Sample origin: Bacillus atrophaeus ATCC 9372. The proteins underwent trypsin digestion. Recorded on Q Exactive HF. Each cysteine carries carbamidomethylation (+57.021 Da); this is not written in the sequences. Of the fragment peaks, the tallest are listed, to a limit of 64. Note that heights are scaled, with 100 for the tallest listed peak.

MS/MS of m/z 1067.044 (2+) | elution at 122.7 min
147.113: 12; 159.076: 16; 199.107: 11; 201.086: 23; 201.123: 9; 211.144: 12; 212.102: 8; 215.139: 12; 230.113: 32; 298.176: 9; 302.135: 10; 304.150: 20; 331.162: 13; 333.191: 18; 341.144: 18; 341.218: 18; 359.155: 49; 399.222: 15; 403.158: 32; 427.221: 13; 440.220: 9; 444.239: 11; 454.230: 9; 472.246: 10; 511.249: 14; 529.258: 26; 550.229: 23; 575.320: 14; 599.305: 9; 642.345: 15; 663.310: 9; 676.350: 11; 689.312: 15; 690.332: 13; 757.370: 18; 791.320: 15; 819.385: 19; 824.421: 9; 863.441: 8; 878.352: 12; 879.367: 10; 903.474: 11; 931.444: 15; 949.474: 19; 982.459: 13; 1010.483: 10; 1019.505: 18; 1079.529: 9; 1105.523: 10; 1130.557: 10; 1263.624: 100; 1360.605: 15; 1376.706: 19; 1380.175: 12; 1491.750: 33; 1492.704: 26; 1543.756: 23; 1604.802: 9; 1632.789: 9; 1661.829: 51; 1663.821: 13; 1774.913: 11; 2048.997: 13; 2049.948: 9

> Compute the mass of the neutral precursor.
Subtract 1.00728 from the m/z and multiply the result by 2: 2132.073 Da.

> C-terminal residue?
K, that is, lysine.

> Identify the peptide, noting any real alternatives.
  SAAEIGIDLPFSIEDLEWK - 0.99

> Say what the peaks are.
y1 = 147.113, y2 = 333.191, y4 = 575.320, y6 = 819.385, y8 = 1019.505, y10 = 1263.624, y11 = 1376.706, y12 = 1491.750, y13 = 1604.802, y14 = 1661.829, y15 = 1774.913, b2 = 159.076, b3 = 230.113, b4 = 359.155, b5 = 472.246, b6 = 529.258, b7 = 642.345, b8 = 757.370, b3-H2O = 212.102, b4-H2O = 341.144, b5-H2O = 454.230, b6-H2O = 511.249, a4 = 331.162, int AE = 201.086, int SI = 201.123, int LP = 211.144, int IGID = 399.222, int PFSIED = 689.312

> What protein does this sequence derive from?
D-alanine aminotransferase (BATR1942_02460, A0ABN3Z7J8), residues 54 to 72.

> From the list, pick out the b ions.
b2, b3, b4, b5, b6, b7 and b8.

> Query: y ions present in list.
y1, y2, y4, y6, y8, y10, y11, y12, y13, y14 and y15.